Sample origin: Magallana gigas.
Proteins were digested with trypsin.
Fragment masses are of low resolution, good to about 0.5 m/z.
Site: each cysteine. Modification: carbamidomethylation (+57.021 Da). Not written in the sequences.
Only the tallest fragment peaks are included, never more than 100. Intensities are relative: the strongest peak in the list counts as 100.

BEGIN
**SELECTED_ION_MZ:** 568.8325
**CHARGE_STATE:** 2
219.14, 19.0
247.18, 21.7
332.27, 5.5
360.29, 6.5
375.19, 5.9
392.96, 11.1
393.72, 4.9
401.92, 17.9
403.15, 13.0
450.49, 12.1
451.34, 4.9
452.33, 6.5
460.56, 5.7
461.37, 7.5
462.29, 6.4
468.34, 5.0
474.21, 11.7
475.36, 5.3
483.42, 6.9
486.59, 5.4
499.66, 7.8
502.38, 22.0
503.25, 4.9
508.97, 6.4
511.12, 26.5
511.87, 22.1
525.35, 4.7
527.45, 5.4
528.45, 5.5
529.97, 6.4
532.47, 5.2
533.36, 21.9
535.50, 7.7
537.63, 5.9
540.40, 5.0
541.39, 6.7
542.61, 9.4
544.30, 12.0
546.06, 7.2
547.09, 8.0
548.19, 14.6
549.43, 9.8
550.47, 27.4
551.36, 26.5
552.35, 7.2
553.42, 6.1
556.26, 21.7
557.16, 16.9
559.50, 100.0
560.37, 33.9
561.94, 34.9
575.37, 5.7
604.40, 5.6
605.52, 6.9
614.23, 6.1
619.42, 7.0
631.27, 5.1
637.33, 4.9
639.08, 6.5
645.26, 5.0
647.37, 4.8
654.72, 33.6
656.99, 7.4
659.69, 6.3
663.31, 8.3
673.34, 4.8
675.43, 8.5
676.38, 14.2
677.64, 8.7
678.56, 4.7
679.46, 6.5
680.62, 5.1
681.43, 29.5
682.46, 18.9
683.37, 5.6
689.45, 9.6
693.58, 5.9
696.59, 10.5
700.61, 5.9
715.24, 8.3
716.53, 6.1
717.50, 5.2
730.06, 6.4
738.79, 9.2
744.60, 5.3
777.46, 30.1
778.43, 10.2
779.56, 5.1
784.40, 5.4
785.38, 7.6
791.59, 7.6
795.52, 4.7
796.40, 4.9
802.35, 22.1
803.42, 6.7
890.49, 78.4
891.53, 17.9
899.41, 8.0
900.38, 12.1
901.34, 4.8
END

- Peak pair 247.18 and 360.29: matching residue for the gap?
  The separation is 113.11, consistent with leucine or isoleucine (L/I) at residue mass 113.08.

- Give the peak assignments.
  {"375.19": "y3 +DIK", "462.29": "y4 +S", "575.37": "y5 +I", "676.38": "y6 +T", "777.46": "y7 +T", "890.49": "y8 +L", "247.18": "b2 +FV", "360.29": "b3 +L", "675.43": "b6 +TTI", "544.30": "b5-H2O", "219.14": "a2", "332.27": "a3", "559.50": "precursor-H2O++", "778.43": "y7 isotope", "891.53": "y8 isotope"}

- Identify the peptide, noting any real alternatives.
  FVLTTISDIK
Match confidence: 99%

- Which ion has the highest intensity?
  The peak at m/z 559.50 comes from precursor-H2O++, that is, the whole peptide after loss of water.

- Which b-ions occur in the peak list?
  b2, b3 and b6.

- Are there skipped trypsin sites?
  No missed sites.